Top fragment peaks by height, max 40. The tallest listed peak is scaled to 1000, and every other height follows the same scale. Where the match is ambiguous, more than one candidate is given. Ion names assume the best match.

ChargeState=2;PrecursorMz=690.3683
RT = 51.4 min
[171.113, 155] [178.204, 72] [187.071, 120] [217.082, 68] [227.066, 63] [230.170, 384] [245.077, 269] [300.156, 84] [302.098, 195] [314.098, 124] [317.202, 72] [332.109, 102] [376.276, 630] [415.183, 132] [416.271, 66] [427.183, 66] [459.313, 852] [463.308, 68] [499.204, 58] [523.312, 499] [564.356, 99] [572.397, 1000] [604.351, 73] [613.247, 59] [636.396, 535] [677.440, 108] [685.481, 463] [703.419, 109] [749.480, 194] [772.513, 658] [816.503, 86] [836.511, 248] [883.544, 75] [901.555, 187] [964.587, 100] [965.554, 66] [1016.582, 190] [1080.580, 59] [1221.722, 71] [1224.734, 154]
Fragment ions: y1 at 376.276, y2 at 523.312, y3 at 636.396, y4 at 749.480, y5 at 836.511, y6 at 965.554, y7 at 1080.580, b2 at 171.113, b3 at 300.156, b4 at 415.183, y2-CH4SO at 459.313, y3-CH4SO at 572.397, y4-CH4SO at 685.481, y5-CH4SO at 772.513, y6-CH4SO at 901.555, y7-CH4SO at 1016.582, b6-H2O at 613.247, internal-GED at 302.098, internal-DES-H2O at 314.098, internal-DES at 332.109, cleaved tag at 230.170
Suggested sequence: LGEDESLLM(+15.99)K(+229.16), 99%
Mods: oxidation on M9 and a TMT 6/10/11-plex tag on K10; Precursor error: +0.3 ppm; Intensity explained: 79%; Bond coverage: 8 of 9; Taxon: Mus musculus; Neutral mass: 1378.722 Da; Residues whose order the peaks leave open: L1-G2

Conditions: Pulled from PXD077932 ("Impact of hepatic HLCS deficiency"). Species sampled: Mus musculus. Sample conditions: run type: fraction series; material: liver; genotype: Hlcs floxed; time: 24 h fasted; tmt mix: eGFP-injected control and iCre-injected Hlcs liver knockout; fraction: 11. Digestion: trypsin. Mass spectrometer Orbitrap Fusion Lumos, fragmentation HCD.